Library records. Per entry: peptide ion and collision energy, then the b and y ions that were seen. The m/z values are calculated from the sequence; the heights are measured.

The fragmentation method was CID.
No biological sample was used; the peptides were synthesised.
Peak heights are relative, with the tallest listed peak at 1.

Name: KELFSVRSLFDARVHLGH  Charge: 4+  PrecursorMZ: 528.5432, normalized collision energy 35
155.085(0.002) [y4^3+]
156.077(0.111) [y1]
186.118(0.004) [b3^2+]
188.108(0.001) [y5^3+]
213.098(0.045) [y2]
232.124(0.005) [y4^2+]
240.142(0.013) [y6^3+]
258.145(0.020) [b2]
263.821(0.027) [y7^3+]
287.504(0.003) [b7^3+]
302.163(0.005) [y8^3+]
303.168(0.011) [b5^2+]
316.515(0.005) [b8^3+]
326.182(0.058) [y3]
351.186(0.004) [y9^3+]
354.210(0.021) [b9^3+]
371.229(0.064) [b3]
395.228(0.889) [y7^2+]
417.891(0.032) [y11^3+]
441.575(0.024) [b11^3+]
452.741(0.013) [y8^2+]
463.241(0.155) [y4]
465.254(0.025) [b12^3+]
474.269(0.112) [b8^2+]
530.811(0.003) [b9^2+]
531.958(0.006) [y14^3+]
550.310(0.012) [b14^3+]
562.310(0.015) [y5]
580.981(0.057) [y15^3+]
595.997(0.061) [b15^3+]
604.345(0.024) [b10^2+]
605.329(0.017) [b5]
618.676(0.144) [y16^3+]
626.333(0.023) [y11^2+]
633.691(0.022) [b16^3+]
661.690(1.000) [y17^3+]
661.859(1.000) [b11^2+]
697.377(0.021) [b12^2+]
704.384(0.014) [y12^2+]
704.398(0.014) [b6]
718.411(0.016) [y6]
775.428(0.005) [b13^2+]
789.448(0.028) [y7]
797.434(0.014) [y14^2+]
824.962(0.007) [b14^2+]
860.499(0.013) [b7]
870.968(0.007) [y15^2+]
893.492(0.016) [b15^2+]
904.475(0.003) [y8]
927.510(0.210) [y16^2+]
947.531(0.023) [b8]
978.544(0.001) [b17^2+]
1051.543(0.001) [y9]
1060.615(0.013) [b9]
1322.710(0.001) [b11]

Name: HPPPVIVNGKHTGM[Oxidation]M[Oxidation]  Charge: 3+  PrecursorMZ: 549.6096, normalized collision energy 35
166.053(0.086) [y1]
215.116(0.013) [b4^2+]
235.119(0.112) [b2]
313.089(0.034) [y2]
321.192(0.013) [b6^2+]
332.172(0.007) [b3]
370.110(0.027) [y3]
370.726(0.022) [b7^2+]
397.170(0.030) [y7^2+]
429.224(0.027) [b4]
454.192(0.092) [y8^2+]
456.259(0.103) [b9^2+]
471.158(0.058) [y4]
503.726(0.039) [y9^2+]
520.306(0.043) [b10^2+]
528.293(0.796) [b5]
560.268(0.018) [y10^2+]
588.835(0.027) [b11^2+]
608.217(0.040) [y5]
639.359(0.051) [b12^2+]
641.377(0.176) [b6]
658.328(0.175) [y12^2+]
667.870(0.040) [b13^2+]
706.855(0.470) [y13^2+]
736.312(0.021) [y6]
740.445(0.215) [b7]
741.388(0.403) [b14^2+]
755.381(1.000) [y14^2+]
793.333(0.053) [y7]
854.488(0.038) [b8]
907.376(0.069) [y8]
911.510(0.015) [b9]
1006.444(0.014) [y9]
1039.605(0.004) [b10]
1315.650(0.001) [y12]

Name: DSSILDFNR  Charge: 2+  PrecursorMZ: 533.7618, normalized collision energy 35
175.119(0.112) [y1]
203.066(0.043) [b2]
276.132(0.048) [y4^2+]
289.162(0.220) [y2]
290.098(0.067) [b3]
389.216(0.046) [y6^2+]
403.182(0.176) [b4]
436.230(0.150) [y3]
476.248(0.142) [y8^2+]
516.266(1.000) [b5]
551.257(0.406) [y4]
631.293(0.098) [b6]
664.341(0.674) [y5]
777.425(0.146) [y6]
778.362(0.253) [b7]
864.457(0.109) [y7]
892.405(0.061) [b8]
951.489(0.007) [y8]

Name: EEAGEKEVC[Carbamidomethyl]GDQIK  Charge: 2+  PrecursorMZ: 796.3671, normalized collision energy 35
259.092(0.012) [b2]
260.197(0.024) [y2]
330.130(0.010) [b3]
387.151(0.013) [b4]
387.169(0.013) [b7^2+]
388.255(0.129) [y3]
410.205(0.001) [y7^2+]
474.726(0.003) [y8^2+]
503.282(0.027) [y4]
516.194(0.042) [b5]
538.774(0.092) [y9^2+]
545.229(0.003) [b10^2+]
560.304(0.129) [y5]
602.743(0.014) [b11^2+]
603.295(0.021) [y10^2+]
631.806(0.165) [y11^2+]
644.289(0.041) [b6]
667.324(1.000) [y12^2+]
720.334(0.347) [y6]
723.314(0.097) [b13^2+]
731.846(0.237) [y13^2+]
773.331(0.062) [b7]
819.403(0.297) [y7]
872.400(0.120) [b8]
948.445(0.395) [y8]
1032.430(0.046) [b9]
1076.541(0.272) [y9]
1089.452(0.019) [b10]
1204.479(0.216) [b11]
1205.583(0.115) [y10]
1262.604(0.062) [y11]
1332.537(0.061) [b12]
1333.642(0.062) [y12]
1445.621(0.083) [b13]
1462.684(0.002) [y13]

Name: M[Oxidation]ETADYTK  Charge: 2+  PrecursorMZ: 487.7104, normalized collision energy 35
147.113(0.019) [y1]
248.160(0.165) [y2]
277.085(0.396) [b2]
299.148(0.001) [y5^2+]
349.671(0.013) [y6^2+]
378.133(0.111) [b3]
411.224(0.341) [y3]
414.193(0.007) [y7^2+]
449.170(0.040) [b4]
526.251(0.132) [y4]
564.197(0.141) [b5]
597.288(0.373) [y5]
698.336(1.000) [y6]
727.260(0.036) [b6]
827.378(0.105) [y7]
828.308(0.069) [b7]

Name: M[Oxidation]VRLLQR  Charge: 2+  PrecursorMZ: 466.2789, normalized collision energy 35
175.119(0.281) [y1]
247.111(0.017) [b2]
265.176(0.004) [y4^2+]
303.178(0.078) [y2]
343.227(1.000) [y5^2+]
379.223(0.058) [b6^2+]
392.761(0.039) [y6^2+]
403.212(0.065) [b3]
416.262(0.121) [y3]
516.296(0.012) [b4]
529.346(0.171) [y4]
629.380(0.144) [b5]
685.447(0.078) [y5]
757.439(0.348) [b6]
784.515(0.921) [y6]

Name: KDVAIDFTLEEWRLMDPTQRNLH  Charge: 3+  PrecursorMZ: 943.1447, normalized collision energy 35
269.161(0.005) [y2]
270.156(0.002) [y4^2+]
334.185(0.003) [y5^2+]
343.198(0.026) [b3]
383.204(0.007) [y3]
384.709(0.005) [y6^2+]
395.211(0.004) [b7^2+]
414.235(0.027) [b4]
433.236(0.021) [y7^2+]
502.277(0.005) [b9^2+]
527.319(0.072) [b5]
539.305(0.008) [y4]
556.269(0.013) [y9^2+]
631.319(0.011) [b11^2+]
642.346(0.086) [b6]
667.363(0.009) [y5]
690.862(0.018) [y11^2+]
724.359(0.008) [b12^2+]
768.411(0.011) [y6]
783.902(0.093) [y12^2+]
789.414(0.025) [b7]
802.409(0.053) [b13^2+]
848.423(0.121) [y13^2+]
858.951(0.027) [b14^2+]
865.464(1.000) [y7]
890.462(0.030) [b8]
912.944(0.057) [y14^2+]
924.472(0.103) [b15^2+]
969.486(0.065) [y15^2+]
980.491(0.024) [y8]
981.985(0.437) [b16^2+]
1003.546(0.023) [b9]
1020.010(0.101) [y16^2+]
1030.511(0.007) [b17^2+]
1081.035(0.009) [b18^2+]
1093.544(0.406) [y17^2+]
1111.531(0.021) [y9]
1132.589(0.039) [b10]
1145.065(0.014) [b19^2+]
1151.058(0.535) [y18^2+]
1207.600(0.320) [y19^2+]
1223.115(0.011) [b20^2+]
1224.615(0.048) [y10]
1243.118(0.367) [y20^2+]
1261.631(0.054) [b11]
1280.137(0.014) [b21^2+]
1292.652(0.295) [y21^2+]
1336.679(0.100) [b22^2+]
1350.166(0.488) [y22^2+]
1380.716(0.001) [y11]
1447.710(0.006) [b12]
1566.796(0.004) [y12]
1603.812(0.002) [b13]
1716.896(0.003) [b14]
1962.963(0.007) [b16]

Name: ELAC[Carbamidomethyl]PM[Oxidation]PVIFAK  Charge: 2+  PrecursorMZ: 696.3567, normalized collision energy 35
218.150(0.010) [y2]
243.134(0.014) [b2]
314.171(0.023) [b3]
365.218(0.241) [y3]
411.233(0.006) [y7^2+]
459.760(0.230) [y8^2+]
474.202(0.089) [b4]
478.302(0.066) [y4]
539.775(0.318) [y9^2+]
571.254(0.004) [b5]
575.293(0.104) [y10^2+]
577.371(0.004) [y5]
631.835(0.007) [y11^2+]
674.424(0.166) [y6]
718.290(0.019) [b6]
815.343(0.001) [b7]
821.459(0.018) [y7]
914.411(0.021) [b8]
918.512(1.000) [y8]
1027.495(0.127) [b9]
1078.542(0.091) [y9]
1149.579(0.058) [y10]
1174.563(0.025) [b10]
1245.601(0.020) [b11]
1262.664(0.001) [y11]

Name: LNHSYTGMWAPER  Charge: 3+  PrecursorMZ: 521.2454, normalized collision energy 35
175.119(0.017) [y1]
201.111(0.061) [y3^2+]
228.134(0.003) [b2]
236.629(0.061) [y4^2+]
304.162(0.016) [y2]
329.669(0.433) [y5^2+]
358.672(0.006) [b6^2+]
365.193(0.009) [b3]
387.182(0.017) [b7^2+]
395.189(0.079) [y6^2+]
401.214(1.000) [y3]
423.700(0.033) [y7^2+]
452.703(0.402) [b8^2+]
472.251(0.774) [y4]
474.224(0.034) [y8^2+]
545.742(0.521) [b9^2+]
555.755(0.003) [y9^2+]
581.261(0.861) [b10^2+]
615.289(0.020) [b5]
629.787(0.005) [b11^2+]
658.331(0.705) [y5]
667.801(0.005) [y11^2+]
716.336(0.065) [b6]
773.358(0.075) [b7]
789.371(0.021) [y6]
846.393(0.015) [y7]
904.398(0.313) [b8]
947.440(0.002) [y8]
1090.477(0.033) [b9]
1161.515(0.031) [b10]

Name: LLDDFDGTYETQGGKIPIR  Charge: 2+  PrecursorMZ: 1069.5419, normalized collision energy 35
342.202(0.028) [b3]
385.256(0.693) [y3]
457.229(0.049) [b4]
485.296(0.013) [y9^2+]
498.340(0.262) [y4]
549.817(0.018) [y10^2+]
604.298(0.037) [b5]
626.435(0.060) [y5]
631.349(0.056) [y11^2+]
681.872(0.028) [y12^2+]
683.456(0.146) [y6]
710.383(0.437) [y13^2+]
719.325(0.249) [b6]
740.478(0.430) [y7]
767.897(0.063) [y14^2+]
776.346(0.034) [b7]
841.431(0.811) [y15^2+]
868.536(0.263) [y8]
877.394(0.056) [b8]
877.418(0.056) [b16^2+]
898.944(0.662) [y16^2+]
956.458(0.178) [y17^2+]
969.584(0.624) [y9]
982.486(0.013) [b18^2+]
1013.000(0.060) [y18^2+]
1040.457(0.049) [b9]
1098.627(0.388) [y10]
1169.500(0.070) [b10]
1261.690(0.464) [y11]
1270.547(0.027) [b11]
1362.738(0.128) [y12]
1398.606(0.045) [b12]
1419.759(1.000) [y13]
1455.627(0.014) [b13]
1512.649(0.023) [b14]
1534.786(0.179) [y14]
1640.744(0.095) [b15]
1681.854(0.031) [y15]
1753.828(0.404) [b16]
1796.881(0.011) [y16]
1850.881(0.005) [b17]
1911.908(0.011) [y17]
1963.965(0.050) [b18]

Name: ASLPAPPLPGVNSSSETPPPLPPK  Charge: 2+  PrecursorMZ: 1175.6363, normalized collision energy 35
341.218(0.013) [y3]
369.213(0.001) [b4]
440.250(0.004) [b5]
454.302(0.001) [y4]
537.303(0.001) [b6]
551.355(0.005) [y5]
634.356(0.002) [b7]
648.408(0.009) [y6]
675.849(0.002) [y13^2+]
745.461(0.052) [y7]
747.440(0.076) [b8]
802.420(0.007) [y16^2+]
844.493(0.003) [b9]
846.508(0.018) [y8]
858.962(0.007) [y17^2+]
901.514(0.002) [b10]
907.488(0.002) [y18^2+]
956.015(1.000) [y19^2+]
975.551(0.004) [y9]
991.533(0.005) [y20^2+]
1000.583(0.025) [b11]
1040.060(0.396) [y21^2+]
1062.583(0.007) [y10]
1096.602(0.102) [y22^2+]
1114.625(0.009) [b12]
1149.615(0.014) [y11]
1201.658(0.004) [b13]
1236.647(0.017) [y12]
1288.690(0.003) [b14]
1350.690(0.042) [y13]
1375.722(0.002) [b15]
1449.758(0.004) [y14]
1504.764(0.008) [b16]
1506.780(0.005) [y15]
1603.833(0.240) [y16]
1605.812(0.046) [b17]
1702.865(0.004) [b18]
1716.917(0.003) [y17]
1799.917(0.001) [b19]
1813.969(0.015) [y18]
1896.970(0.001) [b20]
1911.022(0.060) [y19]
1982.059(0.004) [y20]

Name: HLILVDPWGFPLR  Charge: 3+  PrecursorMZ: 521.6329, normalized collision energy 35
175.119(0.007) [y1]
193.132(0.010) [y3^2+]
239.163(0.001) [b4^2+]
251.150(0.016) [b2]
266.666(0.035) [y4^2+]
288.203(0.016) [y2]
288.697(0.016) [b5^2+]
295.176(0.008) [y5^2+]
346.211(0.021) [b6^2+]
364.234(0.012) [b3]
385.256(0.226) [y3]
388.216(0.018) [y6^2+]
394.737(0.148) [b7^2+]
436.742(0.699) [y7^2+]
477.318(0.054) [b4]
487.777(0.335) [b8^2+]
494.256(0.256) [y8^2+]
516.287(0.164) [b9^2+]
532.324(0.263) [y4]
543.790(0.006) [y9^2+]
576.387(0.239) [b5]
589.346(1.000) [y5]
656.874(0.009) [y11^2+]
691.414(0.557) [b6]
694.890(0.020) [b12^2+]
775.425(0.052) [y6]
788.466(0.209) [b7]
872.478(0.036) [y7]
974.546(0.006) [b8]
987.505(0.009) [y8]
1031.567(0.056) [b9]
1178.636(0.005) [b10]

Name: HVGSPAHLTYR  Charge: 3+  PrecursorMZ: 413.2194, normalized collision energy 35
175.119(0.019) [y1]
191.098(0.001) [b4^2+]
220.119(0.008) [y3^2+]
237.135(0.310) [b2]
239.624(0.021) [b5^2+]
275.143(0.003) [b6^2+]
294.156(0.005) [b3]
338.182(0.041) [y2]
343.672(0.705) [b7^2+]
345.190(0.477) [y5^2+]
381.188(0.061) [b4]
400.214(0.161) [b8^2+]
429.235(0.407) [y7^2+]
439.230(0.371) [y3]
450.738(0.051) [b9^2+]
472.751(0.049) [y8^2+]
478.241(0.005) [b5]
501.262(1.000) [y9^2+]
532.270(0.029) [b10^2+]
549.278(0.475) [b6]
550.796(0.444) [y10^2+]
552.314(0.575) [y4]
686.337(0.028) [b7]
689.373(0.085) [y5]
760.410(0.021) [y6]
857.463(0.024) [y7]
944.495(0.001) [y8]
1001.516(0.001) [y9]

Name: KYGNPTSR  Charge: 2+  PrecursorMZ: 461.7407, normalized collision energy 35
175.119(0.025) [y1]
230.629(0.004) [y4^2+]
262.151(0.035) [y2]
287.651(0.005) [y5^2+]
292.166(0.087) [b2]
331.169(0.004) [b6^2+]
349.187(0.011) [b3]
363.199(0.018) [y3]
397.693(0.033) [y7^2+]
560.283(0.020) [b5]
574.294(0.060) [y5]
631.316(0.585) [y6]
661.330(0.015) [b6]
748.362(0.022) [b7]
794.379(1.000) [y7]